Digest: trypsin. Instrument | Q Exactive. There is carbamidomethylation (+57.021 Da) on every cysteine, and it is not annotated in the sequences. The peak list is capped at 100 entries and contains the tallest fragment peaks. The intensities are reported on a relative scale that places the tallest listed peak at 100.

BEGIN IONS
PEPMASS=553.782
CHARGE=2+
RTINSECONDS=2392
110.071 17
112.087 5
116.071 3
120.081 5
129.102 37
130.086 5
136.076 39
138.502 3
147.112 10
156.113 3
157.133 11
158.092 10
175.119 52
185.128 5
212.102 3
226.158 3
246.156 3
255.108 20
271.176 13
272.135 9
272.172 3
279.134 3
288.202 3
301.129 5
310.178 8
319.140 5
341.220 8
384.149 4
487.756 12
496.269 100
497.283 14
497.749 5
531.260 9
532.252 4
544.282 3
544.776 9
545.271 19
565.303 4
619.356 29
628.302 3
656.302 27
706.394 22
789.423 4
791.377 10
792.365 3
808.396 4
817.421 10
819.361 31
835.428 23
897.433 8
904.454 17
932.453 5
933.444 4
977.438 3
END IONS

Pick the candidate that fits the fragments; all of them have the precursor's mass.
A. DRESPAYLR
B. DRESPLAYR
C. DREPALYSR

A. The b and y ions that match come to 11 for A, 8 for B and 6 for C.

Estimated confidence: almost certain
Peaks accounted for: 112.087: immonium R-NH3, 136.076: immonium Y, 158.092: y(1)-NH3, 175.119: y(1), 255.108: b(2)-NH3, 271.176: y(2)-NH3, 272.135: b(2), 288.202: y(2), 310.178: y(5)++, 384.149: b(3)-NH3, 487.756: y(8)-NH3++, 496.269: y(8)++, 544.776: parent-H2O++, 545.271: parent-NH3++, 619.356: y(5), 628.302: a(6), 656.302: b(6), 706.394: y(6), 817.421: y(7)-H2O, 819.361: b(7), 835.428: y(7), 904.454: a(8), 932.453: b(8)